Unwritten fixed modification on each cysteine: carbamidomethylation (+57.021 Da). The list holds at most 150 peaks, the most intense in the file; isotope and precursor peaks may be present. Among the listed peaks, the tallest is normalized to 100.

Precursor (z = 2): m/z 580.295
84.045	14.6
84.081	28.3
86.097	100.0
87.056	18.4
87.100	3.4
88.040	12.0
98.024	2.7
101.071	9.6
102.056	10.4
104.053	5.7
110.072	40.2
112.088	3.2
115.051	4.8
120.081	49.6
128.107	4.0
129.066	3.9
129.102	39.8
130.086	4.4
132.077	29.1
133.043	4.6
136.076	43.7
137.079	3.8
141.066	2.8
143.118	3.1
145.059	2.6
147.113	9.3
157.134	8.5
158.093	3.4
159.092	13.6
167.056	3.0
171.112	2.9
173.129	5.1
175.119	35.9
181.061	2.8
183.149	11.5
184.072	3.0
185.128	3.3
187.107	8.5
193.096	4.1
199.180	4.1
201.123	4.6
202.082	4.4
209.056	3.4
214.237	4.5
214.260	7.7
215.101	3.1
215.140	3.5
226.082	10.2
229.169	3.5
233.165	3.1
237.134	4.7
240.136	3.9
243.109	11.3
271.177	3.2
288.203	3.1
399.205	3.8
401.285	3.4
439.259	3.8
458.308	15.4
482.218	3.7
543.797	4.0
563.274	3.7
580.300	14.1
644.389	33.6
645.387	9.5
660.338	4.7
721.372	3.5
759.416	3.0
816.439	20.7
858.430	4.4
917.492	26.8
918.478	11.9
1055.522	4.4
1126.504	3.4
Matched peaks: y1 +R 175.119, y2 +I 288.203, y3 +L 401.285, y4 +G 458.308, y5 +W 644.389, y6 +D 759.416, y7 +G 816.439, y8 +T 917.492, b2 +NQ 243.109, y1-17 158.093, y2-17 271.177, b2-17 226.082, a1 87.056, prec(2+) 580.300, immonium Q-17 84.045, immonium L/I 86.097, immonium D 88.040, immonium Q 101.071, immonium R-17 112.088, immonium W 159.092, immonium L/I+i 87.100, y5+i 645.387
Candidate sequences:
#1 NQTGDWGLIR - 99%
PTMs: none
Chemical formula: C50H78N16O16
Calculated mass: 1158.5782 Da
Backbone bonds with an ion: 8 of 9
Species: Dreissena polymorpha
Precursor neutral mass: 1158.575 Da

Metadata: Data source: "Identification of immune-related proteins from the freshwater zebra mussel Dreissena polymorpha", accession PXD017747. The sample derives from Dreissena polymorpha. The enzyme used for digestion was trypsin. The mass spectrometer was Q Exactive HF.